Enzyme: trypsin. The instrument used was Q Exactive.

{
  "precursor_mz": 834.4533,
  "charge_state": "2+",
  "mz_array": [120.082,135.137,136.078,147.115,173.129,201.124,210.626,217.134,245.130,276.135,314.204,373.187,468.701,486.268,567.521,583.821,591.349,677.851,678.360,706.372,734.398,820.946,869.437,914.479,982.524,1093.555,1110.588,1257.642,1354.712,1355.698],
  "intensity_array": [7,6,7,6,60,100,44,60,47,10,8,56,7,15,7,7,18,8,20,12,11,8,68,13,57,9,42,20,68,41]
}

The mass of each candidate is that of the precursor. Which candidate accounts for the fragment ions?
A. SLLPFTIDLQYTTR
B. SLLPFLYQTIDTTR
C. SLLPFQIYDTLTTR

C
Matched fragment ions of the b and y series: 7 for A, 8 for B and 11 for C.

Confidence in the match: 0.99
Assigned peaks: Imm-F (120.082), Imm-Y (136.078), a2 (173.129), b2 (201.124), PF-CO internal (217.134), PF internal (245.130), FQ internal (276.135), b3 (314.204), PFQ internal (373.187), LPFQ internal (486.268), y5 (591.349), y11^2+ (677.851), y6 (706.372), y12^2+ (734.398), y7 (869.437), y8 (982.524), y9-NH3 (1093.555), y9 (1110.588), y10 (1257.642), y11 (1354.712)